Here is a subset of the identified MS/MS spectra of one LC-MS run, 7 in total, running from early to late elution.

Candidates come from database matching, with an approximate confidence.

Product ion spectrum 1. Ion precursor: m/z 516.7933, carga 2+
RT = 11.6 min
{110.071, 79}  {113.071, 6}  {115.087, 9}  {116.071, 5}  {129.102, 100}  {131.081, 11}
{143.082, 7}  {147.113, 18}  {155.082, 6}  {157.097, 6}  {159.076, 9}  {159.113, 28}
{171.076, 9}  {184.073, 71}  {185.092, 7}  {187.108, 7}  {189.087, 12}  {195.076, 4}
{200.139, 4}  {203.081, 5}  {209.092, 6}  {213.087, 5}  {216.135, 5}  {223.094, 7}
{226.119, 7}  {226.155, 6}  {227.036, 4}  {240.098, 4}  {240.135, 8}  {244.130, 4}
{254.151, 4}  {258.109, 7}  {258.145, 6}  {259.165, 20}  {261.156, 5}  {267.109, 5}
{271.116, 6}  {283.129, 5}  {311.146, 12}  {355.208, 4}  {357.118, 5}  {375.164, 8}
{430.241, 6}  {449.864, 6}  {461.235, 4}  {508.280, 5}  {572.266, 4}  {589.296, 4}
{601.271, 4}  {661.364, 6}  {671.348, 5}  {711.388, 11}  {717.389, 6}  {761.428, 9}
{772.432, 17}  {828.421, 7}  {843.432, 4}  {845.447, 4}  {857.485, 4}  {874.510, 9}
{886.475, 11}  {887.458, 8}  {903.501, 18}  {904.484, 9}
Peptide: GTLERSKNK, very strong
PTMs: none; Error: -0.3 ppm; Share of listed intensity explained: 29%; Organism: Homo sapiens; Precursor neutral mass: 1031.572 Da
Fragment annotation:
{110.071, 79}(?)  {113.071, 6}(?)  {115.087, 9}(?)  {116.071, 5}(?)  {129.102, 100}(y1-H2O)  {131.081, 11}(a2)
{143.082, 7}(?)  {147.113, 18}(y1)  {155.082, 6}(?)  {157.097, 6}(?)  {159.076, 9}(b2)  {159.113, 28}(?)
{171.076, 9}(?)  {184.073, 71}(?)  {185.092, 7}(?)  {187.108, 7}(?)  {189.087, 12}(?)  {195.076, 4}(?)
{200.139, 4}(?)  {203.081, 5}(?)  {209.092, 6}(?)  {213.087, 5}(?)  {216.135, 5}(?)  {223.094, 7}(?)
{226.119, 7}(?)  {226.155, 6}(?)  {227.036, 4}(?)  {240.098, 4}(?)  {240.135, 8}(?)  {244.130, 4}(y2-NH3)
{254.151, 4}(b3-H2O)  {258.109, 7}(?)  {258.145, 6}(?)  {259.165, 20}(?)  {261.156, 5}(y2)  {267.109, 5}(?)
{271.116, 6}(?)  {283.129, 5}(?)  {311.146, 12}(?)  {355.208, 4}(?)  {357.118, 5}(?)  {375.164, 8}(?)
{430.241, 6}(?)  {449.864, 6}(?)  {461.235, 4}(?)  {508.280, 5}(precursor-NH3++)  {572.266, 4}(?)  {589.296, 4}(?)
{601.271, 4}(?)  {661.364, 6}(?)  {671.348, 5}(?)  {711.388, 11}(?)  {717.389, 6}(?)  {761.428, 9}(y6)
{772.432, 17}(b7)  {828.421, 7}(?)  {843.432, 4}(?)  {845.447, 4}(?)  {857.485, 4}(y7-NH3)  {874.510, 9}(y7)
{886.475, 11}(b8)  {887.458, 8}(?)  {903.501, 18}(?)  {904.484, 9}(?)

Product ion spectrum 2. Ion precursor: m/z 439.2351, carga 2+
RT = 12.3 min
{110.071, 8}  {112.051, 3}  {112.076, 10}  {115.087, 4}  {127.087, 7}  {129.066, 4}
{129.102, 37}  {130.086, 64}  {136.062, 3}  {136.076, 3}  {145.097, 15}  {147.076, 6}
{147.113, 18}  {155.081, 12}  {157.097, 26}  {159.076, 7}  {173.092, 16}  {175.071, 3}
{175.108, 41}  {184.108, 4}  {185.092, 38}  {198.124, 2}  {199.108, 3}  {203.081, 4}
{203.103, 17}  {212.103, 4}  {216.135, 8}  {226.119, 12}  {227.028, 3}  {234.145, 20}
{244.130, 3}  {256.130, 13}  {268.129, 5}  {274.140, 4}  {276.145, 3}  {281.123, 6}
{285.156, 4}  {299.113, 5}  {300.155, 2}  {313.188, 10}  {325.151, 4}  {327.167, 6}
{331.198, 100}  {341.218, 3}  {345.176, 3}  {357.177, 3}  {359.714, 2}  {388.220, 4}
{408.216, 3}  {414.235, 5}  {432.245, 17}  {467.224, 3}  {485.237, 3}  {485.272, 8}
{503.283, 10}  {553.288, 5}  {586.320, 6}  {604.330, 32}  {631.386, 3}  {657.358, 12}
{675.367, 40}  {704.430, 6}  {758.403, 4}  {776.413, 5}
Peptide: TTATATPSK, very strong
PTMs: none; Error: +0.4 ppm; Share of listed intensity explained: 77%; Organism: Homo sapiens; Precursor neutral mass: 876.456 Da
Fragment annotation:
{110.071, 8}(?)  {112.051, 3}(?)  {112.076, 10}(?)  {115.087, 4}(?)  {127.087, 7}(?)  {129.066, 4}(?)
{129.102, 37}(y1-H2O)  {130.086, 64}(y1-NH3)  {136.062, 3}(?)  {136.076, 3}(?)  {145.097, 15}(TA-CO internal)  {147.076, 6}(?)
{147.113, 18}(y1)  {155.081, 12}(TA-H2O internal)  {157.097, 26}(?)  {159.076, 7}(?)  {173.092, 16}(TA internal)  {175.071, 3}(?)
{175.108, 41}(a2)  {184.108, 4}(?)  {185.092, 38}(b2-H2O)  {198.124, 2}(?)  {199.108, 3}(TP internal)  {203.081, 4}(?)
{203.103, 17}(b2)  {212.103, 4}(?)  {216.135, 8}(y2-H2O)  {226.119, 12}(ATA-H2O internal)  {227.028, 3}(?)  {234.145, 20}(y2)
{244.130, 3}(ATA internal)  {256.130, 13}(b3-H2O)  {268.129, 5}(?)  {274.140, 4}(b3)  {276.145, 3}(?)  {281.123, 6}(?)
{285.156, 4}(?)  {299.113, 5}(?)  {300.155, 2}(?)  {313.188, 10}(y3-H2O)  {325.151, 4}(?)  {327.167, 6}(?)
{331.198, 100}(y3)  {341.218, 3}(?)  {345.176, 3}(TATA internal)  {357.177, 3}(b4-H2O)  {359.714, 2}(?)  {388.220, 4}(?)
{408.216, 3}(?)  {414.235, 5}(y4-H2O)  {432.245, 17}(y4)  {467.224, 3}(?)  {485.237, 3}(?)  {485.272, 8}(y5-H2O)
{503.283, 10}(y5)  {553.288, 5}(?)  {586.320, 6}(y6-H2O)  {604.330, 32}(y6)  {631.386, 3}(?)  {657.358, 12}(y7-H2O)
{675.367, 40}(y7)  {704.430, 6}(?)  {758.403, 4}(y8-H2O)  {776.413, 5}(y8)

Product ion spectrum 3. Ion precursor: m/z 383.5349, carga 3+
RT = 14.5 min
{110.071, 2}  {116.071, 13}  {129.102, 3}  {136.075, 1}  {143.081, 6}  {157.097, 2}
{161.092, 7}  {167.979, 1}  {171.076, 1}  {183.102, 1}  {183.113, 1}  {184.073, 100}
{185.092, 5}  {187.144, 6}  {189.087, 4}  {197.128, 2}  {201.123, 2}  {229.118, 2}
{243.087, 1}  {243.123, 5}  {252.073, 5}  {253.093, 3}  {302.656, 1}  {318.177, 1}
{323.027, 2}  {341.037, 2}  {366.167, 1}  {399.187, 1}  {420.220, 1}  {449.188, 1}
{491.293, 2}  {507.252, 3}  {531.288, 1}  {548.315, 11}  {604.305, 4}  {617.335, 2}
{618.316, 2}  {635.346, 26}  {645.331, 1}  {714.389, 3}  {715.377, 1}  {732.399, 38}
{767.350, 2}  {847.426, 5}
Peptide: STIDPSGTRSK, very strong
PTMs: none; Error: -0.4 ppm; Share of listed intensity explained: 38%; Organism: Homo sapiens; Precursor neutral mass: 1147.583 Da
Fragment annotation:
{110.071, 2}(?)  {116.071, 13}(?)  {129.102, 3}(y1-H2O)  {136.075, 1}(?)  {143.081, 6}(?)  {157.097, 2}(?)
{161.092, 7}(a2)  {167.979, 1}(?)  {171.076, 1}(b2-H2O)  {183.102, 1}(?)  {183.113, 1}(?)  {184.073, 100}(?)
{185.092, 5}(?)  {187.144, 6}(?)  {189.087, 4}(b2)  {197.128, 2}(?)  {201.123, 2}(?)  {229.118, 2}(?)
{243.087, 1}(?)  {243.123, 5}(?)  {252.073, 5}(?)  {253.093, 3}(?)  {302.656, 1}(?)  {318.177, 1}(y6++)
{323.027, 2}(?)  {341.037, 2}(?)  {366.167, 1}(?)  {399.187, 1}(b4-H2O)  {420.220, 1}(?)  {449.188, 1}(?)
{491.293, 2}(y4)  {507.252, 3}(?)  {531.288, 1}(y10++)  {548.315, 11}(y5)  {604.305, 4}(?)  {617.335, 2}(y6-H2O)
{618.316, 2}(y6-NH3)  {635.346, 26}(y6)  {645.331, 1}(?)  {714.389, 3}(y7-H2O)  {715.377, 1}(y7-NH3)  {732.399, 38}(y7)
{767.350, 2}(?)  {847.426, 5}(y8)

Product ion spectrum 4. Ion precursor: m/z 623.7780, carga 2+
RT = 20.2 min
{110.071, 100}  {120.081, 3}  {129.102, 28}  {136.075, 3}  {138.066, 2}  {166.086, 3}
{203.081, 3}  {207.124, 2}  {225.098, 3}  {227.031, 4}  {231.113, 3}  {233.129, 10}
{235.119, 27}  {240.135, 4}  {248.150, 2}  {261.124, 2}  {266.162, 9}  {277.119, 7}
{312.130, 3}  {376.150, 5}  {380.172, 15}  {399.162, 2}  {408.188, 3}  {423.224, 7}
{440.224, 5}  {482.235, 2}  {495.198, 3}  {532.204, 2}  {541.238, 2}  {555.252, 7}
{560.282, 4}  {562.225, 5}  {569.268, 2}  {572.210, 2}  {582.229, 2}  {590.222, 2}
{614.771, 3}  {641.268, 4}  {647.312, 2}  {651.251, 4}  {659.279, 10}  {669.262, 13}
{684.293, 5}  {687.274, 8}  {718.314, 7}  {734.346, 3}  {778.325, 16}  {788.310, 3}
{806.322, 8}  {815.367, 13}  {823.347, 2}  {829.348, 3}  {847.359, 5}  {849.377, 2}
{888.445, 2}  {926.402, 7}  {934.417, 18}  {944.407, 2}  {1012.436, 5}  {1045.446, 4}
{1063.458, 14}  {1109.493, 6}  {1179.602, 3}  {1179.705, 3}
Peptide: HPYDSSHKEF, very strong
PTMs: none; Error: -0.0 ppm; Share of listed intensity explained: 69%; Organism: Homo sapiens; Precursor neutral mass: 1245.541 Da
Fragment annotation:
{110.071, 100}(imm H)  {120.081, 3}(imm F)  {129.102, 28}(?)  {136.075, 3}(imm Y)  {138.066, 2}(?)  {166.086, 3}(y1)
{203.081, 3}(?)  {207.124, 2}(a2)  {225.098, 3}(SH internal)  {227.031, 4}(?)  {231.113, 3}(?)  {233.129, 10}(PY-CO internal)
{235.119, 27}(b2)  {240.135, 4}(?)  {248.150, 2}(?)  {261.124, 2}(PY internal)  {266.162, 9}(HK internal)  {277.119, 7}(y2-H2O)
{312.130, 3}(SSH internal)  {376.150, 5}(PYD internal)  {380.172, 15}(b3-H2O)  {399.162, 2}(?)  {408.188, 3}(?)  {423.224, 7}(y3)
{440.224, 5}(SSHK internal)  {482.235, 2}(SHKE internal)  {495.198, 3}(b4-H2O)  {532.204, 2}(?)  {541.238, 2}(b9++)  {555.252, 7}(y9++)
{560.282, 4}(y4)  {562.225, 5}(?)  {569.268, 2}(?)  {572.210, 2}(?)  {582.229, 2}(b5-H2O)  {590.222, 2}(?)
{614.771, 3}(precursor-H2O++)  {641.268, 4}(?)  {647.312, 2}(y5)  {651.251, 4}(?)  {659.279, 10}(a6)  {669.262, 13}(b6-H2O)
{684.293, 5}(?)  {687.274, 8}(b6)  {718.314, 7}(?)  {734.346, 3}(y6)  {778.325, 16}(?)  {788.310, 3}(?)
{806.322, 8}(b7-H2O)  {815.367, 13}(?)  {823.347, 2}(?)  {829.348, 3}(?)  {847.359, 5}(?)  {849.377, 2}(y7)
{888.445, 2}(?)  {926.402, 7}(?)  {934.417, 18}(b8-H2O)  {944.407, 2}(?)  {1012.436, 5}(y8)  {1045.446, 4}(?)
{1063.458, 14}(b9-H2O)  {1109.493, 6}(y9)  {1179.602, 3}(?)  {1179.705, 3}(?)

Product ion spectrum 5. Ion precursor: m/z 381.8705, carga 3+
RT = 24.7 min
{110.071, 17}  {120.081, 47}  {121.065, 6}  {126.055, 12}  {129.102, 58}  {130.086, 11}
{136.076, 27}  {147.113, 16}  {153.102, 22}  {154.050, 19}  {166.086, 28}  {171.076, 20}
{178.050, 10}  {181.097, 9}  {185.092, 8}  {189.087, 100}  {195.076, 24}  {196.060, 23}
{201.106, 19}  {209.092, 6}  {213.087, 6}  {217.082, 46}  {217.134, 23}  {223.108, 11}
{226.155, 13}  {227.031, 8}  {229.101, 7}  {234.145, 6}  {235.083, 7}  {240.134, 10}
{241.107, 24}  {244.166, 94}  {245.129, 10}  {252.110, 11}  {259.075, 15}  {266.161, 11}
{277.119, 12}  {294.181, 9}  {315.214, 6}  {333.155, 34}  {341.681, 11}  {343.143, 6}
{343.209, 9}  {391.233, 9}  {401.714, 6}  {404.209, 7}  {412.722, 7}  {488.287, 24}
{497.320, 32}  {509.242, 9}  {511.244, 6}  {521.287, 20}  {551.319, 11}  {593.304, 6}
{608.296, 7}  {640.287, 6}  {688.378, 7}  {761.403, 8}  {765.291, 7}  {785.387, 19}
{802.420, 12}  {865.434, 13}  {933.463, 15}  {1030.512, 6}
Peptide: LPMNHKEKF, very strong
PTMs: none; Error: -0.9 ppm; Share of listed intensity explained: 16%; Organism: Homo sapiens; Precursor neutral mass: 1142.590 Da
Fragment annotation:
{110.071, 17}(imm H)  {120.081, 47}(imm F)  {121.065, 6}(?)  {126.055, 12}(?)  {129.102, 58}(?)  {130.086, 11}(?)
{136.076, 27}(?)  {147.113, 16}(?)  {153.102, 22}(?)  {154.050, 19}(?)  {166.086, 28}(y1)  {171.076, 20}(?)
{178.050, 10}(?)  {181.097, 9}(?)  {185.092, 8}(?)  {189.087, 100}(?)  {195.076, 24}(?)  {196.060, 23}(?)
{201.106, 19}(?)  {209.092, 6}(?)  {213.087, 6}(?)  {217.082, 46}(?)  {217.134, 23}(?)  {223.108, 11}(?)
{226.155, 13}(?)  {227.031, 8}(?)  {229.101, 7}(?)  {234.145, 6}(?)  {235.083, 7}(?)  {240.134, 10}(?)
{241.107, 24}(?)  {244.166, 94}(?)  {245.129, 10}(?)  {252.110, 11}(?)  {259.075, 15}(?)  {266.161, 11}(?)
{277.119, 12}(?)  {294.181, 9}(y2)  {315.214, 6}(?)  {333.155, 34}(?)  {341.681, 11}(?)  {343.143, 6}(?)
{343.209, 9}(?)  {391.233, 9}(?)  {401.714, 6}(y6++)  {404.209, 7}(?)  {412.722, 7}(?)  {488.287, 24}(?)
{497.320, 32}(?)  {509.242, 9}(?)  {511.244, 6}(?)  {521.287, 20}(?)  {551.319, 11}(y4)  {593.304, 6}(?)
{608.296, 7}(?)  {640.287, 6}(?)  {688.378, 7}(y5)  {761.403, 8}(?)  {765.291, 7}(?)  {785.387, 19}(y6-NH3)
{802.420, 12}(y6)  {865.434, 13}(?)  {933.463, 15}(y7)  {1030.512, 6}(y8)

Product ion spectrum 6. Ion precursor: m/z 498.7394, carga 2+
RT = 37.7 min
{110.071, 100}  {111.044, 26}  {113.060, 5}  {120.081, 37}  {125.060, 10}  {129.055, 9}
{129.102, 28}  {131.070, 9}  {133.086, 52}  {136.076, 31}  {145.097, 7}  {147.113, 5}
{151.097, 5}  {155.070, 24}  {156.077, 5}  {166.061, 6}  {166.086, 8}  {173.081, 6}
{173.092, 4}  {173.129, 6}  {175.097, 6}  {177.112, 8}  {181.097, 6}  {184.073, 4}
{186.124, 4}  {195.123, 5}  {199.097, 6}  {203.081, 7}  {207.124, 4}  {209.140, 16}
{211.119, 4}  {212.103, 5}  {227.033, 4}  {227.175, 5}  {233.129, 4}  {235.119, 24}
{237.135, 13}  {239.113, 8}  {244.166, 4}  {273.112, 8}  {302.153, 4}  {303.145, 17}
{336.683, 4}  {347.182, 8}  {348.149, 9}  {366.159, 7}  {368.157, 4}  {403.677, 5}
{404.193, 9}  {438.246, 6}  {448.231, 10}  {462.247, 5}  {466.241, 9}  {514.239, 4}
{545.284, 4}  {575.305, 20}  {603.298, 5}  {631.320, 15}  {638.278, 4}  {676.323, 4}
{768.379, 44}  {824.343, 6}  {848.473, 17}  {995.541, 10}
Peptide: MPHVQTHF, very strong
PTMs: none; Error: -0.5 ppm; Share of listed intensity explained: 35%; Organism: Homo sapiens; Precursor neutral mass: 995.464 Da
Fragment annotation:
{110.071, 100}(imm H)  {111.044, 26}(?)  {113.060, 5}(?)  {120.081, 37}(imm F)  {125.060, 10}(?)  {129.055, 9}(?)
{129.102, 28}(?)  {131.070, 9}(?)  {133.086, 52}(?)  {136.076, 31}(?)  {145.097, 7}(?)  {147.113, 5}(?)
{151.097, 5}(?)  {155.070, 24}(?)  {156.077, 5}(?)  {166.061, 6}(?)  {166.086, 8}(y1)  {173.081, 6}(?)
{173.092, 4}(?)  {173.129, 6}(?)  {175.097, 6}(?)  {177.112, 8}(?)  {181.097, 6}(?)  {184.073, 4}(?)
{186.124, 4}(?)  {195.123, 5}(?)  {199.097, 6}(?)  {203.081, 7}(?)  {207.124, 4}(?)  {209.140, 16}(?)
{211.119, 4}(?)  {212.103, 5}(?)  {227.033, 4}(?)  {227.175, 5}(?)  {233.129, 4}(?)  {235.119, 24}(?)
{237.135, 13}(?)  {239.113, 8}(?)  {244.166, 4}(?)  {273.112, 8}(?)  {302.153, 4}(?)  {303.145, 17}(y2)
{336.683, 4}(?)  {347.182, 8}(?)  {348.149, 9}(b3-H2O)  {366.159, 7}(b3)  {368.157, 4}(?)  {403.677, 5}(?)
{404.193, 9}(y3)  {438.246, 6}(?)  {448.231, 10}(?)  {462.247, 5}(PHVQ internal)  {466.241, 9}(HVQT internal)  {514.239, 4}(y4-H2O)
{545.284, 4}(?)  {575.305, 20}(?)  {603.298, 5}(?)  {631.320, 15}(y5)  {638.278, 4}(?)  {676.323, 4}(b6-H2O)
{768.379, 44}(y6)  {824.343, 6}(?)  {848.473, 17}(?)  {995.541, 10}(?)

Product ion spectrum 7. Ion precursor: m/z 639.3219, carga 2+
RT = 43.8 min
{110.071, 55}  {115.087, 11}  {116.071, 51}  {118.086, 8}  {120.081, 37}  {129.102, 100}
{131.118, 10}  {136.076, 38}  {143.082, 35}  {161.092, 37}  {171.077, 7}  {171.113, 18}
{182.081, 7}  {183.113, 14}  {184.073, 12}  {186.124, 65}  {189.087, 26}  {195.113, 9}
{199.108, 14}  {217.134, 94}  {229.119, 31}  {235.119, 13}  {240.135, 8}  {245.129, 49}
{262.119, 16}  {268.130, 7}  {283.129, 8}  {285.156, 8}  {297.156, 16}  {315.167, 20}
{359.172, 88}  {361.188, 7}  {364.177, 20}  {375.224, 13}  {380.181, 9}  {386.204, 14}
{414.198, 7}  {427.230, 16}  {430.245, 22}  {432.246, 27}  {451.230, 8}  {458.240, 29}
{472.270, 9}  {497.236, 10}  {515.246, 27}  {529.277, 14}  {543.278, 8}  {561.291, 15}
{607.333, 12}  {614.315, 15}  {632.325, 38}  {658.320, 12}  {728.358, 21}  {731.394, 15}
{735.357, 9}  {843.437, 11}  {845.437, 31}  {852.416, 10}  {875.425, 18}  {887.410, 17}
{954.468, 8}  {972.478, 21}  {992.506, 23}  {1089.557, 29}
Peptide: STPFNVAEGKEV, very strong
PTMs: none; Error: -0.5 ppm; Share of listed intensity explained: 40%; Precursor neutral mass: 1276.629 Da
Fragment annotation:
{110.071, 55}(?)  {115.087, 11}(?)  {116.071, 51}(?)  {118.086, 8}(y1)  {120.081, 37}(imm F)  {129.102, 100}(?)
{131.118, 10}(?)  {136.076, 38}(?)  {143.082, 35}(?)  {161.092, 37}(a2)  {171.077, 7}(b2-H2O)  {171.113, 18}(?)
{182.081, 7}(?)  {183.113, 14}(?)  {184.073, 12}(?)  {186.124, 65}(?)  {189.087, 26}(b2)  {195.113, 9}(?)
{199.108, 14}(?)  {217.134, 94}(?)  {229.119, 31}(y2-H2O)  {235.119, 13}(?)  {240.135, 8}(?)  {245.129, 49}(?)
{262.119, 16}(?)  {268.130, 7}(b3-H2O)  {283.129, 8}(?)  {285.156, 8}(NVA internal)  {297.156, 16}(EGK-H2O internal)  {315.167, 20}(EGK internal)
{359.172, 88}(PFN internal)  {361.188, 7}(FNV internal)  {364.177, 20}(?)  {375.224, 13}(y3)  {380.181, 9}(?)  {386.204, 14}(AEGK internal)
{414.198, 7}(NVAE internal)  {427.230, 16}(?)  {430.245, 22}(?)  {432.246, 27}(y4)  {451.230, 8}(?)  {458.240, 29}(PFNV internal)
{472.270, 9}(?)  {497.236, 10}(?)  {515.246, 27}(?)  {529.277, 14}(PFNVA internal)  {543.278, 8}(y5-H2O)  {561.291, 15}(y5)
{607.333, 12}(?)  {614.315, 15}(y6-H2O)  {632.325, 38}(y6)  {658.320, 12}(PFNVAE internal)  {728.358, 21}(?)  {731.394, 15}(y7)
{735.357, 9}(?)  {843.437, 11}(?)  {845.437, 31}(y8)  {852.416, 10}(?)  {875.425, 18}(?)  {887.410, 17}(?)
{954.468, 8}(?)  {972.478, 21}(?)  {992.506, 23}(y9)  {1089.557, 29}(y10)

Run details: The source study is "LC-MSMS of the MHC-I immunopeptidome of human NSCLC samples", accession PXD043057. Organism of origin: Homo sapiens. Sample details: material: lung tumor tissue; clinical group: non-small cell lung carcinoma; extract: MHC class I immunoprecipitation (W6/32), eluted peptides. Note that the peptides were measured with no protease digestion. Measured on orbitrap.